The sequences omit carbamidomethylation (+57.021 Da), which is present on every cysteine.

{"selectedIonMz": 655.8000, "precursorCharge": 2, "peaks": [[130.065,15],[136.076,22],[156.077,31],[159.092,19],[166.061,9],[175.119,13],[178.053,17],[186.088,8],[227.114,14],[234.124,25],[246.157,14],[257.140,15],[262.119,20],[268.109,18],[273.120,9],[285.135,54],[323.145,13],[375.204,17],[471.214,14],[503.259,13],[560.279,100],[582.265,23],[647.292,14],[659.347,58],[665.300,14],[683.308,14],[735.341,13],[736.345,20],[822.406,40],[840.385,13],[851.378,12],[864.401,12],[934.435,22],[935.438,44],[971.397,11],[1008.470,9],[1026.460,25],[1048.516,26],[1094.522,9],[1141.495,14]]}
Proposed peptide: FHWEQDQIAH (0.99)
Modified residues: none
Formula: C60H79N17O17
Monoisotopic mass: 1309.5840 Da
Mass error: +1.1 ppm
Backbone bonds with an ion: 6 of 9
Protein match: ATP-binding cassette sub-family F member 2 (Abcf2, Q99LE6)
Taxon: Mus musculus
Measured neutral mass: 1309.585 Da
Peptide ends: one end was not made by the enzyme
Peak assignments: b2+ (285.135), y1+ (156.077), y8+ (1026.460), y9++ (582.265), imm. W (159.092), a2+ (257.140), precursor-NH3++ (647.292), y2+ (227.114), b3+ (471.214), y7+ (840.385), b7+ (971.397)

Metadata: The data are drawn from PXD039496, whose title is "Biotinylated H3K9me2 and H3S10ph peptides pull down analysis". organism=Mus musculus. Recorded for this sample: strain: EGFP-SSC cell line; material: spermatogonial stem cell lysate; time: 48 h differentiation co-culture; extract: biotin-streptavidin peptide pull-down, on-bead digest. enzyme=trypsin. The experiment used Orbitrap Fusion Lumos as its mass spectrometer. Fragments with a clear isotope pattern were recalculated as singly charged ions.